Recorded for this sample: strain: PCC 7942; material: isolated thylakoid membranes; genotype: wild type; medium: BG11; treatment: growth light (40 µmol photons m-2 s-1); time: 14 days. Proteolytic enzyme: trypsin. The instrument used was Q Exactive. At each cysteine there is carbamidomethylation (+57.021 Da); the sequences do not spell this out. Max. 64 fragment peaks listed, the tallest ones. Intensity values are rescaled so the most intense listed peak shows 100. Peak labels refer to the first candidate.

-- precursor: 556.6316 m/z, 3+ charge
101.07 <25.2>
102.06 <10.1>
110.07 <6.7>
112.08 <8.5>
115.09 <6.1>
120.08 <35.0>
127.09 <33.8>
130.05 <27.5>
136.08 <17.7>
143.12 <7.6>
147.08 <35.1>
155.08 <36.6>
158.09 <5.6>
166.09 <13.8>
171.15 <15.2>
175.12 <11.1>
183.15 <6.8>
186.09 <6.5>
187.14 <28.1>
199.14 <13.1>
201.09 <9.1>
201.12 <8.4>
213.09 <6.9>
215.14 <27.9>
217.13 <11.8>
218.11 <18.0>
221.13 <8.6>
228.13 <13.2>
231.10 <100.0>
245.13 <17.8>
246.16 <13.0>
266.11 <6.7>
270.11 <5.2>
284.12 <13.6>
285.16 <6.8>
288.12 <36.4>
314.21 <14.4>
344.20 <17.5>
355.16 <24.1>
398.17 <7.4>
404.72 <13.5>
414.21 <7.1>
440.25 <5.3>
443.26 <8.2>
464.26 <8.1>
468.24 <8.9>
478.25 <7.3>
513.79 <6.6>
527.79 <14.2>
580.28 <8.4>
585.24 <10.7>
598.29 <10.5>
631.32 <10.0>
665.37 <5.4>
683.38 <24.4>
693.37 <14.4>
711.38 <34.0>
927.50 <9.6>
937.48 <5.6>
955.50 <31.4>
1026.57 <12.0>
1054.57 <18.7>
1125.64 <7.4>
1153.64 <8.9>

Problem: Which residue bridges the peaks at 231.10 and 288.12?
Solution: Measured gap 57.02 versus residue mass 57.02: a match to glycine (G).

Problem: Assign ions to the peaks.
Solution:
231.10  y2
288.12  y3
414.21  b3
598.29  b5
711.38  b6
404.72  b7++
955.50  b8
478.25  b8++
1054.57  b9
527.79  b9++
1153.64  b10
213.09  y2-H2O
270.11  y3-H2O
398.17  y4-H2O
580.28  b5-H2O
693.37  b6-H2O
937.48  b8-H2O
102.06  a1
683.38  a6
927.50  a8
1026.57  a9
1125.64  a10
285.16  int. VQG
344.20  int. PFV
443.26  int. PFVV
101.07  Imm-Q
120.08  Imm-F

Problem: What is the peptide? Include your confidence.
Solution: EQRPSLPFVVVQGPD
Chance of being right: 99%